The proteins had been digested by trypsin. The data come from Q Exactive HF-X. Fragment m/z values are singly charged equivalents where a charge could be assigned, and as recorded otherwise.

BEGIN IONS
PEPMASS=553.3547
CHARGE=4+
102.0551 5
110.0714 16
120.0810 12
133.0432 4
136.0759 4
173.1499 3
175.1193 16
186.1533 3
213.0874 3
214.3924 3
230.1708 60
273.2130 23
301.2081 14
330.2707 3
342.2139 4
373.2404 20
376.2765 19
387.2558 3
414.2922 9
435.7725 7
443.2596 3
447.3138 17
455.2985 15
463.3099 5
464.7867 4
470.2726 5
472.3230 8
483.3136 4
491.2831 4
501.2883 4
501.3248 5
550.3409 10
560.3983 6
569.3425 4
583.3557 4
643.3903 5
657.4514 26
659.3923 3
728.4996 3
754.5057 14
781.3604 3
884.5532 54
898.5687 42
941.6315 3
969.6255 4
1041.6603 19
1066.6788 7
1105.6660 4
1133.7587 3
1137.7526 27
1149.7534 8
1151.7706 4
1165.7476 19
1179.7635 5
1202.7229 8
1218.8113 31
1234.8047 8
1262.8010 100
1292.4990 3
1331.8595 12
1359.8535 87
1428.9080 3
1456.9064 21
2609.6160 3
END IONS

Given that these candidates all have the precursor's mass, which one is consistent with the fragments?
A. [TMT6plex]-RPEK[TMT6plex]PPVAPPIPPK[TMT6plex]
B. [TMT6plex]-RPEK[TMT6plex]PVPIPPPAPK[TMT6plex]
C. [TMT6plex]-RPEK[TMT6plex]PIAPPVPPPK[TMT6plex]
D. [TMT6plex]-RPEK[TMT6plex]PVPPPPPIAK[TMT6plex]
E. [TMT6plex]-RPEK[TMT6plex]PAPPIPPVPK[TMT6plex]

Pick D, [TMT6plex]-RPEK[TMT6plex]PVPPPPPIAK[TMT6plex].

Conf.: very high
Peak labels:
ion	m/z
y1	376.2765
y2	447.3138
y3	560.3983
y4	657.4514
y5	754.5057
b4	969.6255
b5	1066.6788
b6	1165.7476
b7	1262.8010
b8	1359.8535
b9	1456.9064
a4	941.6315
a6	1137.7526
a7	1234.8047
a8	1331.8595
a9	1428.9080
E immonium	102.0551
cleaved tag	230.1708